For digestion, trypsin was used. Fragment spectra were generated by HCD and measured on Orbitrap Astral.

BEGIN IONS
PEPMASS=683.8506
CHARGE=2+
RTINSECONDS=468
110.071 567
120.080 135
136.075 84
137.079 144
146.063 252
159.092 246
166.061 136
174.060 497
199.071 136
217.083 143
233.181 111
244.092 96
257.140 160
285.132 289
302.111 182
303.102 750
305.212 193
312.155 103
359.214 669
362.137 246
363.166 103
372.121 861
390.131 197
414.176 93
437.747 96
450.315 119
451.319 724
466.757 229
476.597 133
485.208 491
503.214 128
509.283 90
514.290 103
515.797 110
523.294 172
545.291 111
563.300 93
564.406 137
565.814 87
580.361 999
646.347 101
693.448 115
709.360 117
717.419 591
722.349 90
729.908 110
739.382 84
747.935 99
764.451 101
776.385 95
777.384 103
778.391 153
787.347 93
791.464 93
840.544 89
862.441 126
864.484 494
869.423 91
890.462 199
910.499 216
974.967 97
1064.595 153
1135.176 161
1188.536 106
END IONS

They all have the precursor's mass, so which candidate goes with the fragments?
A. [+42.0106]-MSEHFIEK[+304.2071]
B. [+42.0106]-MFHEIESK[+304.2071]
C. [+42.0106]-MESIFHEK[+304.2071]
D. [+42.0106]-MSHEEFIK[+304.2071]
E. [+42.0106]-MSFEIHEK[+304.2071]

Pick C, [+42.0106]-MESIFHEK[+304.2071]. Count the b and y ions that match: 6 for A, 2 for B, 10 for C, 3 for D and 5 for E.

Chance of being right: 99%
Matched peaks:
- y1, 451.32
- y2, 580.36
- y3, 717.42
- y4, 864.48
- y6, 1064.60
- b1, 174.06
- b2, 303.10
- b3, 390.13
- b4, 503.21
- b6, 787.35
- b3-H2O, 372.12
- b4-H2O, 485.21
- a1, 146.06
- a3, 362.14
- internal-ES-H2O, 199.07
- internal-ES, 217.08
- internal-FH-CO, 257.14
- internal-FH, 285.13
- internal-FHE, 414.18
- imm(H), 110.07
- imm(F), 120.08
- whole tag, 305.21